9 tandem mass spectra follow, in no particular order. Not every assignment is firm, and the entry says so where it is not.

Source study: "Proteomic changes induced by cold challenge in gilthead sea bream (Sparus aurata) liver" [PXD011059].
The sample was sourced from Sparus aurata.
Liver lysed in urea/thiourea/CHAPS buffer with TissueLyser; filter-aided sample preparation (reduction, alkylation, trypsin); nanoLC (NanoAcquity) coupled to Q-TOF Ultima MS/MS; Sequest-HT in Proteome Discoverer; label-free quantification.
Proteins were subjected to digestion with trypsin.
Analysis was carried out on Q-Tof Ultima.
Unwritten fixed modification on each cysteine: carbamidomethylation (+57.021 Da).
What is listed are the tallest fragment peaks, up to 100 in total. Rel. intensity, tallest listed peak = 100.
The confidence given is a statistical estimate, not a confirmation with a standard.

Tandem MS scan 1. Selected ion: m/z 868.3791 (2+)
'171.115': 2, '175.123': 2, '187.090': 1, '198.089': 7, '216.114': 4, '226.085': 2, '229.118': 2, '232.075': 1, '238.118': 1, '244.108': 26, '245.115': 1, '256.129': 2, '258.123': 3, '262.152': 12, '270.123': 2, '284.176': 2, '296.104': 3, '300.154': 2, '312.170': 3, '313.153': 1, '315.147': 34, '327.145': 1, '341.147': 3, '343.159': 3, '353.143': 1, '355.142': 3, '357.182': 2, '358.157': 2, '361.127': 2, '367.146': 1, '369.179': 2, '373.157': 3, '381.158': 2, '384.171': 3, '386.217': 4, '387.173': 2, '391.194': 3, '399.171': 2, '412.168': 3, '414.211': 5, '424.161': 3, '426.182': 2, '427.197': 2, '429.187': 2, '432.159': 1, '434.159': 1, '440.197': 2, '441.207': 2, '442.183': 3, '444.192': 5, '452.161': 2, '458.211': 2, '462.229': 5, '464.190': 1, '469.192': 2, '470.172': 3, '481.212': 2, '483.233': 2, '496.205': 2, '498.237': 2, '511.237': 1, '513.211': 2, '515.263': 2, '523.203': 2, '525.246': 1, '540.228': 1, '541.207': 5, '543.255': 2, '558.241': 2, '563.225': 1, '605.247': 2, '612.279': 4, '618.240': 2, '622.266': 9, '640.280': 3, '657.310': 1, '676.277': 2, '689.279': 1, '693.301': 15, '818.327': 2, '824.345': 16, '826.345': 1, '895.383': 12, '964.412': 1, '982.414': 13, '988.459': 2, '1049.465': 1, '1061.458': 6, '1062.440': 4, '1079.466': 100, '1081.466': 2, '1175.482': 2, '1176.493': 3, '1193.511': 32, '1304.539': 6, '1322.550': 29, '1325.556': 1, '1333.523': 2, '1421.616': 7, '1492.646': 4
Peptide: GWAVENPSAMACAESR - firm
Theoretical neutral mass: 1734.7454 Da | Precursor mass error: -1.0 ppm | Stretches of unproven order: G1-W2
Peaks accounted for: 171.12 -> internal AV, 175.12 -> y1, 216.11 -> a2, 229.12 -> internal VE, 232.08 -> internal AC, 238.12 -> internal PSA-H2O, 244.11 -> b2, 245.12 -> b2 iso1, 256.13 -> internal PSA, 258.12 -> internal WA, 262.15 -> y2, 300.15 -> internal AVE, 315.15 -> b3, 341.15 -> internal ENP, 343.16 -> internal VEN, 386.22 -> a4, 387.17 -> internal PSAM, 391.19 -> y3, 414.21 -> b4, 432.16 -> internal ACAE, 434.16 -> internal AMAC, 458.21 -> internal PSAMA, 462.23 -> y4, 515.26 -> a5, 525.25 -> b5-H2O, 540.23 -> y10 2+, 543.26 -> b5, 605.25 -> y5-NH3, 618.24 -> internal PSAMAC, 622.27 -> y5, 640.28 -> b6-NH3, 657.31 -> b6, 676.28 -> y6-NH3, 693.30 -> y6, 824.35 -> y7, 895.38 -> y8, 964.41 -> y9-H2O, 982.41 -> y9, 1061.46 -> y10-H2O, 1062.44 -> y10-NH3, 1079.47 -> y10, 1175.48 -> y11-H2O, 1176.49 -> y11-NH3, 1193.51 -> y11, 1304.54 -> y12-H2O, 1322.55 -> y12, 1421.62 -> y13, 1492.65 -> y14

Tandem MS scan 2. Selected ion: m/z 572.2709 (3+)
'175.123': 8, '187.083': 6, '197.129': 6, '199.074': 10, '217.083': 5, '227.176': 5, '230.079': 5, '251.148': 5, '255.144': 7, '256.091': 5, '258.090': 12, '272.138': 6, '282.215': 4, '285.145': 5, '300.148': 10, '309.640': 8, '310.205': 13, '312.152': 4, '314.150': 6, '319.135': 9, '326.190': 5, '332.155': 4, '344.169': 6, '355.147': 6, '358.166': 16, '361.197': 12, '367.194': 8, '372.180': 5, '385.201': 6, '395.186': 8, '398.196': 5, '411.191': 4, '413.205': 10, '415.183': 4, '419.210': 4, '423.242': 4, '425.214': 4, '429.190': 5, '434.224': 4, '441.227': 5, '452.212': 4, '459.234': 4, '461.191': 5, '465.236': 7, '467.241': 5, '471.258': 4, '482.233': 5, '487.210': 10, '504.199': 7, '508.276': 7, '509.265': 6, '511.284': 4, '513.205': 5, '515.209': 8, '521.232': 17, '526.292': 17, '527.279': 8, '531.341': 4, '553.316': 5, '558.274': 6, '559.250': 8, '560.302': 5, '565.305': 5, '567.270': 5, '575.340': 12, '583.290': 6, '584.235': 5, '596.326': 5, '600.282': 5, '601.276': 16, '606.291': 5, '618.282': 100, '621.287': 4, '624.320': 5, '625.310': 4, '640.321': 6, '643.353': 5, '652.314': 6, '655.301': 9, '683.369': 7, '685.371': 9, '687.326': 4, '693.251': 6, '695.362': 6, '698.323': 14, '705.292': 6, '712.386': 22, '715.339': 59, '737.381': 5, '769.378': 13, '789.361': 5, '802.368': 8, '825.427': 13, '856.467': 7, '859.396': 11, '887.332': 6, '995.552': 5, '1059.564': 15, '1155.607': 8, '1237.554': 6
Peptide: not identified

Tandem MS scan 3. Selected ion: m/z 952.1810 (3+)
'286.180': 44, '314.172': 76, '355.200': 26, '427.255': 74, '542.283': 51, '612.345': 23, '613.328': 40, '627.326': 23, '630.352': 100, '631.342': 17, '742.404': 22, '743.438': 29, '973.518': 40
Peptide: LTVLAEQVWDPLSSSQTASLVGFIHR - tentative
Peaks accounted for: 542.28 -> y10-NH3 2+, 612.35 -> y5-NH3

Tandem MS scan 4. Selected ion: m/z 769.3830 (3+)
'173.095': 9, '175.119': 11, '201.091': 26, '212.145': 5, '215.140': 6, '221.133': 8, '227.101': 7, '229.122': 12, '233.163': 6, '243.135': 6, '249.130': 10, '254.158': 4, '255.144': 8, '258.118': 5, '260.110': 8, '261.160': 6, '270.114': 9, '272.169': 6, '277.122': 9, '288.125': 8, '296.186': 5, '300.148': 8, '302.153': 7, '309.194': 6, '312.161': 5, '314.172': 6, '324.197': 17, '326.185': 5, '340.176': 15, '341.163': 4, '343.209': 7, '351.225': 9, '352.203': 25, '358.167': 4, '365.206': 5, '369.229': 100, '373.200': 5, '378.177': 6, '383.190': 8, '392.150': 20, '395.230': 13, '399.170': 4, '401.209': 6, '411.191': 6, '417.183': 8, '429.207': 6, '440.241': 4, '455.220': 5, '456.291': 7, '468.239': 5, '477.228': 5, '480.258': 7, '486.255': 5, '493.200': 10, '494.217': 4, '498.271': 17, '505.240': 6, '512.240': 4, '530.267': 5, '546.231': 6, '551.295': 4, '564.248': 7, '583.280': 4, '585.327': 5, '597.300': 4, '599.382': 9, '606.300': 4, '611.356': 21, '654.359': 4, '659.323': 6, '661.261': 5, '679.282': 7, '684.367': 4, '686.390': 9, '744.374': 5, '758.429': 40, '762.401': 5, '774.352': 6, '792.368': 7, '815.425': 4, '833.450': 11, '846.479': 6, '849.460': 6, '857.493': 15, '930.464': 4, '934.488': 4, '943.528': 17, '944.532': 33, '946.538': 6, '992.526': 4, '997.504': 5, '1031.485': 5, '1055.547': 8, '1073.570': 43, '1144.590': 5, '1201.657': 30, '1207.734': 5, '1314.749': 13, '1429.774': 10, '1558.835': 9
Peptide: AELDATFEDLKESVFLEPPR - firm
Theoretical neutral mass: 2305.1478 Da | Precursor mass error: -8.9 ppm | Stretches of unproven order: A1-E2, A5-F7
Peaks accounted for: 173.10 -> a2, 175.12 -> y1, 201.09 -> b2, 215.14 -> internal EL-CO, 221.13 -> internal TF-CO, 227.10 -> internal EP, 229.12 -> internal LD, 233.16 -> internal FL-CO, 243.14 -> internal EL, 249.13 -> internal TF, 255.14 -> y2-NH3, 261.16 -> internal FL, 270.11 -> internal DAT-H2O, 272.17 -> y2, 277.12 -> internal FE, 288.13 -> internal DAT, 314.17 -> b3, 352.20 -> y3-NH3, 358.17 -> internal ELD, 369.23 -> y3, 392.15 -> internal FED, 401.21 -> a4, 411.19 -> b4-H2O, 429.21 -> b4, 480.26 -> y4-H2O, 486.26 -> internal EDLK, 493.20 -> internal TFED, 498.27 -> y4, 505.24 -> internal FEDL, 583.28 -> b6-H2O, 611.36 -> y5, 758.43 -> y6, 857.49 -> y7, 930.46 -> y16-H2O 2+, 944.53 -> y8, 1055.55 -> y9-H2O, 1073.57 -> y9, 1201.66 -> y10, 1314.75 -> y11, 1429.77 -> y12, 1558.84 -> y13

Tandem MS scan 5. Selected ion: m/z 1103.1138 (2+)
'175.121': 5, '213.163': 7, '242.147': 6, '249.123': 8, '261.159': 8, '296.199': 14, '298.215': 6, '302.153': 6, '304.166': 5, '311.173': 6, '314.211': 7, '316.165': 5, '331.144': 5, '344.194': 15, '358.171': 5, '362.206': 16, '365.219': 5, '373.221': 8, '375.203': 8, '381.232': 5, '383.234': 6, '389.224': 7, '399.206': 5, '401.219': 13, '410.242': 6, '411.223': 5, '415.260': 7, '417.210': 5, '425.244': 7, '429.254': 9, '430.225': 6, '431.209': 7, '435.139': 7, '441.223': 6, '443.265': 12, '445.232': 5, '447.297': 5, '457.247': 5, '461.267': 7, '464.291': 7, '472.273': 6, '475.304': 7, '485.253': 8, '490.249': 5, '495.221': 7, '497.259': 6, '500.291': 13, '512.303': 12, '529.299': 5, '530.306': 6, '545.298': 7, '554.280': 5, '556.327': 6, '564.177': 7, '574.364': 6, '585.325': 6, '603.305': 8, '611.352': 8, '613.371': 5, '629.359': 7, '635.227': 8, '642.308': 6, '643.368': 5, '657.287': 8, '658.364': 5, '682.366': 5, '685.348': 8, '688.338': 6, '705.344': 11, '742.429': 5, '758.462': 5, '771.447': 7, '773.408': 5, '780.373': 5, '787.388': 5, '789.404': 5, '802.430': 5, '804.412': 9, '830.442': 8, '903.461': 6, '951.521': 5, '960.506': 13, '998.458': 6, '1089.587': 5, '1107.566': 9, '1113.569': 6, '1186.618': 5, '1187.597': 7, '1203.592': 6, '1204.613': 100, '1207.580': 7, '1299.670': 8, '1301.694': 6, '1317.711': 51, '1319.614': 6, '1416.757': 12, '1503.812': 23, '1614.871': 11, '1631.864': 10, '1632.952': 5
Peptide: VLTFLQSVLPFGVVCGLAER - firm
Theoretical neutral mass: 2204.2027 Da | Precursor mass error: +4.7 ppm | Stretches of unproven order: V1-L2, G16-L17
Peaks accounted for: 175.12 -> y1, 213.16 -> b2, 242.15 -> internal LQ, 249.12 -> internal TF, 261.16 -> internal FL, 296.20 -> b3-H2O, 302.15 -> internal PFG, 304.17 -> y2, 314.21 -> b3, 331.14 -> internal CGL, 344.19 -> internal LTF-H2O, 358.17 -> y3-NH3, 362.21 -> internal LTF, 375.20 -> y3, 389.22 -> internal FLQ, 401.22 -> internal PFGV, 443.27 -> b4-H2O, 461.27 -> b4, 500.29 -> internal PFGVV, 545.30 -> y5, 554.28 -> y10 2+, 574.36 -> b5, 705.34 -> y6, 771.45 -> b7-H2O, 787.39 -> y7-NH3, 804.41 -> y7, 903.46 -> y8, 960.51 -> y9, 1089.59 -> y10-H2O, 1107.57 -> y10, 1186.62 -> y11-H2O, 1187.60 -> y11-NH3, 1204.61 -> y11, 1299.67 -> y12-H2O, 1317.71 -> y12, 1416.76 -> y13, 1503.81 -> y14, 1614.87 -> y15-NH3, 1631.86 -> y15

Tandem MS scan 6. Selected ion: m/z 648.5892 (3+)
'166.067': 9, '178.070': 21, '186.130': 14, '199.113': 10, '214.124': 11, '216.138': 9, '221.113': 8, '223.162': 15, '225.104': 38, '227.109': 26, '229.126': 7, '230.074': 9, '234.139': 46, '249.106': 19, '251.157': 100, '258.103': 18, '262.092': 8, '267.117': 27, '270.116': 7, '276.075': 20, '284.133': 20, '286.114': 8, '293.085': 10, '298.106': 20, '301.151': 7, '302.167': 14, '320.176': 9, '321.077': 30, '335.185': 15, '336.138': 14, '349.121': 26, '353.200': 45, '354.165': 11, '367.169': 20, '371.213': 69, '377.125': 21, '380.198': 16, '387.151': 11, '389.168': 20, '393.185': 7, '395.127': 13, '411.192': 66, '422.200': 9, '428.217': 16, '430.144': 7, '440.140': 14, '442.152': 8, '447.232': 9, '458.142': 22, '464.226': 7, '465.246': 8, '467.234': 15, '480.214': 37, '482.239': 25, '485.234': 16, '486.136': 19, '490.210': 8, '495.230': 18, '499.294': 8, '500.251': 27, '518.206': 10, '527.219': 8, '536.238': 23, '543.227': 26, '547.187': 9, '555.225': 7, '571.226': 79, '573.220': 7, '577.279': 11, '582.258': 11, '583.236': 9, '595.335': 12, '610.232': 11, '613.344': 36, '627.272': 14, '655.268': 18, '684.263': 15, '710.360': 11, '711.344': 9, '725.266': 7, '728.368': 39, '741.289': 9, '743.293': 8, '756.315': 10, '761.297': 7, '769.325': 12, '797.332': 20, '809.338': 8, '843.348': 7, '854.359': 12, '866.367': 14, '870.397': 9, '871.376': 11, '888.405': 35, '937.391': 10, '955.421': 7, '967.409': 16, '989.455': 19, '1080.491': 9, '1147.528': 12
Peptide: LHCCPEGTTCDLEHSK - firm
Theoretical neutral mass: 1942.7972 Da | Precursor mass error: -26.4 ppm | Stretches of unproven order: L1-H2, P5-E6, H14-K16
Peaks accounted for: 199.11 -> internal PE-CO, 216.14 -> y2-H2O, 223.16 -> a2, 225.10 -> internal HS, 227.11 -> internal PE, 229.13 -> internal DL, 249.11 -> internal EH-H2O, 251.16 -> b2, 262.09 -> internal TC, 267.12 -> internal EH, 276.08 -> internal CD, 284.13 -> internal PEG, 286.11 -> b4 2+, 293.09 -> internal CC-CO, 298.11 -> internal HC, 321.08 -> internal CC, 353.20 -> y3-H2O, 371.21 -> y3, 377.13 -> internal TCD, 380.20 -> internal LEH, 389.17 -> internal EGTT, 393.19 -> b3-H2O, 411.19 -> b3, 458.14 -> internal HCC, 467.23 -> internal LEHS, 482.24 -> y4-H2O, 490.21 -> internal TCDL, 495.23 -> y8 2+, 500.25 -> y4, 518.21 -> internal CDLE, 543.23 -> a4, 571.23 -> b4, 595.34 -> y5-H2O, 613.34 -> y5, 710.36 -> y6-H2O, 711.34 -> y6-NH3, 728.37 -> y6, 769.33 -> a6, 797.33 -> b6, 854.36 -> b7, 870.40 -> y7-H2O, 871.38 -> y7-NH3, 888.41 -> y7, 937.39 -> b8-H2O, 955.42 -> b8, 989.46 -> y8, 1147.53 -> y10

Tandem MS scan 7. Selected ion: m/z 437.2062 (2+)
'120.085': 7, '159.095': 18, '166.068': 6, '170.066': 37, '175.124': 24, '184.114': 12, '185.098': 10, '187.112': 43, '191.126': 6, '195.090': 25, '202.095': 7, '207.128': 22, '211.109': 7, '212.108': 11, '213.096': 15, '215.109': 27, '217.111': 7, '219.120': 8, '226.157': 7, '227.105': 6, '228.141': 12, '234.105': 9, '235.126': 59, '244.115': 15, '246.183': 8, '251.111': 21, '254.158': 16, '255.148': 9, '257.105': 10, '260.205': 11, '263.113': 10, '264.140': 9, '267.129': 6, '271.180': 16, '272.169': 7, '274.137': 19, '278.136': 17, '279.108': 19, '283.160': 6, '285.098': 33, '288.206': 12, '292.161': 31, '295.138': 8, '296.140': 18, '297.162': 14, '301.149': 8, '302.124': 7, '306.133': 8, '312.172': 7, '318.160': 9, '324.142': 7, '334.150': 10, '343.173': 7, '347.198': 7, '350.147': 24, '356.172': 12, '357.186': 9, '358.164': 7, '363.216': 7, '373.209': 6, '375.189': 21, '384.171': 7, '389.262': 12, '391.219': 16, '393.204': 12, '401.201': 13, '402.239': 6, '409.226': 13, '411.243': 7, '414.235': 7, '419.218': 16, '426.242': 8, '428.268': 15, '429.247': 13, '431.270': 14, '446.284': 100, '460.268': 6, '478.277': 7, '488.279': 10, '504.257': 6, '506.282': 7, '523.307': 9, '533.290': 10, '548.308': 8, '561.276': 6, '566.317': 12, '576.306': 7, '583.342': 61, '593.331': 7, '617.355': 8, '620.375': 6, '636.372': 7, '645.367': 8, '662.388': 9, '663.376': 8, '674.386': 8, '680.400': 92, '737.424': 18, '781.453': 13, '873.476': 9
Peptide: unassigned

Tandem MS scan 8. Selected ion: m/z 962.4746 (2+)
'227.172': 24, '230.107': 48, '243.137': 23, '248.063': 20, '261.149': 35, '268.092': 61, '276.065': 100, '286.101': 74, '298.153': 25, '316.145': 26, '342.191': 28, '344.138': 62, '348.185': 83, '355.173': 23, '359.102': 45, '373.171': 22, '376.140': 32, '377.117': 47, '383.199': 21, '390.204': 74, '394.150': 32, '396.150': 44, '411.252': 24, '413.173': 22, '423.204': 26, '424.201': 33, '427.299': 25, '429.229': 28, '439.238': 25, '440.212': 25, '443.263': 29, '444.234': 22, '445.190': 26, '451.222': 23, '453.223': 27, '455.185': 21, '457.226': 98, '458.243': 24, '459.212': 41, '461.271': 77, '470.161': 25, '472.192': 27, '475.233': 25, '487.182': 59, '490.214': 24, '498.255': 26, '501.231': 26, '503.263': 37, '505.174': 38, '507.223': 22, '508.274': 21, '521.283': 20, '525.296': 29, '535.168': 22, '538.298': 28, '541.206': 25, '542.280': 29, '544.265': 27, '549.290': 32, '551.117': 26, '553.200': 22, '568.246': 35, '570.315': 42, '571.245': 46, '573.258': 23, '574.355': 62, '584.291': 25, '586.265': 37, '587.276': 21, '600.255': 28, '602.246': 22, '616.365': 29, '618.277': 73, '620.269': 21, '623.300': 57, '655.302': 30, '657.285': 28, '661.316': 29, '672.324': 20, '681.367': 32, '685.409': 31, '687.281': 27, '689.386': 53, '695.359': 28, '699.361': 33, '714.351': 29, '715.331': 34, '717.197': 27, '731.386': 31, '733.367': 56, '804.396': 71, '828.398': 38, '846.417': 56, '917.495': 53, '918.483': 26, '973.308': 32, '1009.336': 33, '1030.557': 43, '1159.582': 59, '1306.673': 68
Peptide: DCTQIFELLDDLLSNK - firm
Theoretical neutral mass: 1922.9295 Da | Precursor mass error: +2.7 ppm | Stretches of unproven order: D1-C2, N15-K16
Peaks accounted for: 248.06 -> a2, 261.15 -> y2, 276.07 -> b2, 348.19 -> y3, 359.10 -> b3-H2O, 377.12 -> b3, 390.20 -> internal IFE, 429.23 -> internal DLLS, 443.26 -> y4-H2O, 444.23 -> y4-NH3, 457.23 -> internal LLDD, 461.27 -> y4, 505.17 -> b4, 574.36 -> y5, 600.26 -> b5-H2O, 618.28 -> b5, 689.39 -> y6, 804.40 -> y7, 917.50 -> y8, 918.48 -> y8 iso1, 1030.56 -> y9, 1159.58 -> y10, 1306.67 -> y11

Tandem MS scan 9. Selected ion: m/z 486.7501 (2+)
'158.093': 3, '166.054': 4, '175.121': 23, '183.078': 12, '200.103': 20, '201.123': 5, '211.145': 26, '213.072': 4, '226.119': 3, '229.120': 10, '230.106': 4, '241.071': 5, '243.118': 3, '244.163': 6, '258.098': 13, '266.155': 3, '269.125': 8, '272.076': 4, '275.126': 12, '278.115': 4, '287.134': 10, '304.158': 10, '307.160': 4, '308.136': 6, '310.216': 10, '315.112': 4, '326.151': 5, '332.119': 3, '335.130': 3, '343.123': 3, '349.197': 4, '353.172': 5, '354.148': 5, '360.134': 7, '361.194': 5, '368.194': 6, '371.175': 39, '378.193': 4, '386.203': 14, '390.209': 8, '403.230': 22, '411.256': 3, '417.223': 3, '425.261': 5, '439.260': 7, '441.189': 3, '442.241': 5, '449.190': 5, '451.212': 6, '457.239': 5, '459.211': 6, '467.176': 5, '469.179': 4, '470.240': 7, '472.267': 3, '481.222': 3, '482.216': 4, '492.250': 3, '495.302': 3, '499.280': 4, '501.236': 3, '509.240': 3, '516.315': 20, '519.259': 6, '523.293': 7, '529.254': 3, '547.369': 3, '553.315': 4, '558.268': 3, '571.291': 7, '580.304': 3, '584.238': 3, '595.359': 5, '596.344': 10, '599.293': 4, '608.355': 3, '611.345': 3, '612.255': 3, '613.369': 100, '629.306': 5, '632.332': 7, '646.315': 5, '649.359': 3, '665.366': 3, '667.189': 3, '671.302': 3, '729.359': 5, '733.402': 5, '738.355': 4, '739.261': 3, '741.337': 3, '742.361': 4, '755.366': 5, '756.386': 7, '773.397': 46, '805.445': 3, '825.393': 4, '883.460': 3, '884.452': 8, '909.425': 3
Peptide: AQCPIVER - good
Theoretical neutral mass: 971.4859 Da | Precursor mass error: -0.2 ppm | Stretches of unproven order: A1-Q2
Peaks accounted for: 158.09 -> y1-NH3, 175.12 -> y1, 183.08 -> b2-NH3, 200.10 -> b2, 201.12 -> internal VE-CO, 211.15 -> internal PI, 229.12 -> internal VE, 287.13 -> y2-NH3, 304.16 -> y2, 310.22 -> internal PIV, 360.13 -> b3, 371.18 -> internal CPI, 378.19 -> y6-H2O 2+, 386.20 -> y3-NH3, 403.23 -> y3, 439.26 -> internal PIVE, 470.24 -> internal CPIV, 516.32 -> y4, 595.36 -> y5-H2O, 596.34 -> y5-NH3, 613.37 -> y5, 773.40 -> y6